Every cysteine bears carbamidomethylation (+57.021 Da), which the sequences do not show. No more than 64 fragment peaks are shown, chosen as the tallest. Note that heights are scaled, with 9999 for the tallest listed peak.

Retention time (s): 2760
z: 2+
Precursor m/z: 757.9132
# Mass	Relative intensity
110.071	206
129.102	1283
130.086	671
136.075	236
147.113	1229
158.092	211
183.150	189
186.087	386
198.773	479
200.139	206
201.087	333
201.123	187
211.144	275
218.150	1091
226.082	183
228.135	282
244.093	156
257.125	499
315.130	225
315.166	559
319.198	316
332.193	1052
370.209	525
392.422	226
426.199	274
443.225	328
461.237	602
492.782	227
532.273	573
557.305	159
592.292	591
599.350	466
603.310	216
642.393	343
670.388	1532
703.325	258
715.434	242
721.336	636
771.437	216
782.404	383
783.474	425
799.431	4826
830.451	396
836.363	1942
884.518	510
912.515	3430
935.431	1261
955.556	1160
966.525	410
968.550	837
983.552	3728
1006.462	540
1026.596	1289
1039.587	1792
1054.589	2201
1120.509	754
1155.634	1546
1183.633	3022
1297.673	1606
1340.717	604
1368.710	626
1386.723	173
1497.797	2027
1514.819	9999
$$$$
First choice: RSELLAELAAENAK
Estimated probability: 99%
Modified residues: none; Chemical formula: C64H111N19O23; Mass error: +1.2 ppm; Backbone bonds with an ion: 9 of 13; Protein match: Band 7 domain-containing protein (FUT82_07710, A0A0B7H018); Location: 221-234; Order taken from the database: R1-L5
Explained peaks: 1514.819 -> precursor, 799.431 -> b7, 983.552 -> b9, 912.515 -> b8, 1183.633 -> b11, 1054.589 -> b10, 1297.673 -> b12, 1155.634 -> a11, 670.388 -> b6, 1026.596 -> a10, 129.102 -> y1-H2O, 147.113 -> y1, 955.556 -> a9, 218.150 -> y2, 332.193 -> y3, 130.086 -> y1-NH3, 1368.710 -> b13, 1340.717 -> y13-H2O, 461.237 -> y4, 532.273 -> y5, 315.166 -> y3-NH3, 884.518 -> a8, 599.350 -> b5, 966.525 -> b9-NH3, 186.087 -> int(NA), 782.404 -> b7-NH3, 642.393 -> a6, 201.087 -> int(AE), 443.225 -> y4-H2O, 315.130 -> int(AEN), 771.437 -> a7, 603.310 -> y6, 158.092 -> int(NA-CO), 200.139 -> y2-H2O, 201.123 -> y2-NH3, 226.082 -> int(EN-H2O), 244.093 -> int(EN)

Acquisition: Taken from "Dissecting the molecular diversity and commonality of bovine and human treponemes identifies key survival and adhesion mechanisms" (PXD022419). Conditions of this sample: organism: Treponema phagedenis; material: cell pellet. Enzymatic digestion was performed using trypsin. Spectrometer: Q Exactive.